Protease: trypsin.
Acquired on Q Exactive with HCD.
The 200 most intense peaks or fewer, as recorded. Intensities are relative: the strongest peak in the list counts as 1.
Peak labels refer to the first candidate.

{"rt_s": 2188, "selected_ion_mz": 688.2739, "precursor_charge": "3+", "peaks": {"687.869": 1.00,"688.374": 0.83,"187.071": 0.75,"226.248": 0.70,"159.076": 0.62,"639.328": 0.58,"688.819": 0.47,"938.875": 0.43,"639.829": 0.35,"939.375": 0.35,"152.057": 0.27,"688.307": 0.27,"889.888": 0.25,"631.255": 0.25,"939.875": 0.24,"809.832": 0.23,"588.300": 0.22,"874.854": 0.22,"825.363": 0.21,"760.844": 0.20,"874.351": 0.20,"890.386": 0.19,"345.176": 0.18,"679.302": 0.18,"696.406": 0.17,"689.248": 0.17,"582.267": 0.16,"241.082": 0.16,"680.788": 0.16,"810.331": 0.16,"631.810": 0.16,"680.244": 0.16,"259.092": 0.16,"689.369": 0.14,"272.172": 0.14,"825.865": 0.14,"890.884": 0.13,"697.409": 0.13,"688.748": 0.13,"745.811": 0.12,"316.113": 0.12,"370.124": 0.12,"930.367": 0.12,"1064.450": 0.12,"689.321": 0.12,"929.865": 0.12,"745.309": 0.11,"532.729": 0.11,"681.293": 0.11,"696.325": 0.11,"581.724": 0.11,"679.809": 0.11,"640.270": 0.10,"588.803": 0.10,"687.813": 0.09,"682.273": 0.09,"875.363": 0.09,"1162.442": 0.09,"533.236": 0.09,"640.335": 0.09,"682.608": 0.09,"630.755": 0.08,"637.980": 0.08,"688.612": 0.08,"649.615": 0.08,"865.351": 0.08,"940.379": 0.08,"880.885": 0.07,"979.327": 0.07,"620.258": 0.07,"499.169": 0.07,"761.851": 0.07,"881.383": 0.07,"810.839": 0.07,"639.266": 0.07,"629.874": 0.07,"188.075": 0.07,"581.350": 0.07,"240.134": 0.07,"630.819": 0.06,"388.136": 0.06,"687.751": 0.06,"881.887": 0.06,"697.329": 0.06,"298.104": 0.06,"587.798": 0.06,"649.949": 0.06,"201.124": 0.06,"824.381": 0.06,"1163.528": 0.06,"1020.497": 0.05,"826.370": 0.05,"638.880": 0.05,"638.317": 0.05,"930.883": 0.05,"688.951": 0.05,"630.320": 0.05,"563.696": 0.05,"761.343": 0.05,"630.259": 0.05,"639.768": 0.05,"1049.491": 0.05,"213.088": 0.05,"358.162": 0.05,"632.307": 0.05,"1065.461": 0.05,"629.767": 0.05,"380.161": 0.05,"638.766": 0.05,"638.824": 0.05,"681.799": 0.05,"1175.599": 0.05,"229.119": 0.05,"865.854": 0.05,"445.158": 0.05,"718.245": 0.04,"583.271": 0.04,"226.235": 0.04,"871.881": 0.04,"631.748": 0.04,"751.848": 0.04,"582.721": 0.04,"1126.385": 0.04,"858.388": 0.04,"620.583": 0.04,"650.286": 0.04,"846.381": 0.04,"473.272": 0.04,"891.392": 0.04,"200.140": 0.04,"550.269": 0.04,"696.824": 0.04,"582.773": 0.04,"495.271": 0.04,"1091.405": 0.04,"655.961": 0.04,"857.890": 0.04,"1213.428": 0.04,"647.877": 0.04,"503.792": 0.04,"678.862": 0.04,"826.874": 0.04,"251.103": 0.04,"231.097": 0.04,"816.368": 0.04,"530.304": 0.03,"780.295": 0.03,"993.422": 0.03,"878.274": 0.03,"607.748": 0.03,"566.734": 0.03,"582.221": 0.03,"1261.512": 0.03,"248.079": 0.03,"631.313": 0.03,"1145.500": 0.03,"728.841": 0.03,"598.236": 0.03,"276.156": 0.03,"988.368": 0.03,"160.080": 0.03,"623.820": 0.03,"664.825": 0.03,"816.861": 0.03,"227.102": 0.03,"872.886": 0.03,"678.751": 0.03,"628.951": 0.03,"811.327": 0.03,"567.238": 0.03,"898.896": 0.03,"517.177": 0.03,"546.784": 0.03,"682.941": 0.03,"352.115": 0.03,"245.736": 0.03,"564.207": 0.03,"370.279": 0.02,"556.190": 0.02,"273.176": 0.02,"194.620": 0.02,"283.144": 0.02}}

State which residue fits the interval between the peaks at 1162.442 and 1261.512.
Between the peaks lies a gap of 99.070, matching valine (V), for which the residue mass is 99.068.

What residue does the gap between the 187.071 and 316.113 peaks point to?
The interval measures 129.042 and matches glutamate (E), residue mass 129.043.

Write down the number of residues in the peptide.
17 residues in total.

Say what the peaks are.
159.076 -> a2+ | 160.080 -> a2+ 13C | 187.071 -> b2+ | 188.075 -> b2+ 13C | 201.124 -> int EV-CO | 229.119 -> int EV | 231.097 -> int EE-CO | 241.082 -> int EE-H2O | 259.092 -> int EE | 276.156 -> y2+ | 298.104 -> b3-H2O+ | 316.113 -> b3+ | 345.176 -> y3-H3PO4+ | 358.162 -> int EEV | 370.124 -> int EEE-H2O | 388.136 -> int EEE | 445.158 -> b4+ | 473.272 -> y4-H3PO4+ | 517.177 -> int EEEE | 532.729 -> y9-H3PO4++ | 556.190 -> b5-H2O+ | 581.724 -> y9++ | 582.221 -> y9++ 13C | 582.267 -> y10-H3PO4++ | 582.721 -> y9++ 13C2 | 582.773 -> y10-H3PO4++ 13C | 583.271 -> y10-H3PO4++ 13C2 | 588.300 -> y5-H3PO4+ | 631.255 -> y10++ | 631.810 -> y11-H3PO4++ | 632.307 -> y11-H3PO4++ 13C | 680.788 -> y11++ | 681.293 -> y11++ 13C | 681.799 -> y11++ 13C2 | 682.273 -> p-H2O+++ | 682.608 -> p-H2O+++ 13C | 682.941 -> p-H2O+++ 13C2 | 696.325 -> y12-H3PO4++ | 696.824 -> y12-H3PO4++ 13C | 697.329 -> y12-H3PO4++ 13C2 | 745.309 -> y12++ | 745.811 -> y12++ 13C | 760.844 -> y13-H3PO4++ | 761.343 -> y13-H3PO4++ 13C | 761.851 -> y13-H3PO4++ 13C2 | 809.832 -> y13++ | 810.331 -> y13++ 13C | 810.839 -> y13++ 13C2 | 825.363 -> y14-H3PO4++ | 825.865 -> y14-H3PO4++ 13C | 826.370 -> y14-H3PO4++ 13C2 | 826.874 -> y14-H3PO4++ 13C3 | 846.381 -> y7-H3PO4+ | 865.351 -> y14-H2O++ | 865.854 -> y14-H2O++ 13C | 874.351 -> y14++ | 874.854 -> y14++ 13C | 875.363 -> y14++ 13C2 | 889.888 -> y15-H3PO4++ | 890.386 -> y15-H3PO4++ 13C | 890.884 -> y15-H3PO4++ 13C2 | 891.392 -> y15-H3PO4++ 13C3 | 929.865 -> y15-H2O++ | 930.367 -> y15-H2O++ 13C | 938.875 -> y15++ | 939.375 -> y15++ 13C | 939.875 -> y15++ 13C2 | 940.379 -> y15++ 13C3 | 993.422 -> y8-H3PO4+ | 1064.450 -> y9-H3PO4+ | 1065.461 -> y9-H3PO4+ 13C | 1091.405 -> y8+ | 1162.442 -> y9+ | 1163.528 -> y10-H3PO4+ | 1261.512 -> y10+

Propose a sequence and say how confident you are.
GEEEEEVVAM[+15.9949]EEDKS[+79.9663]EK (0.99)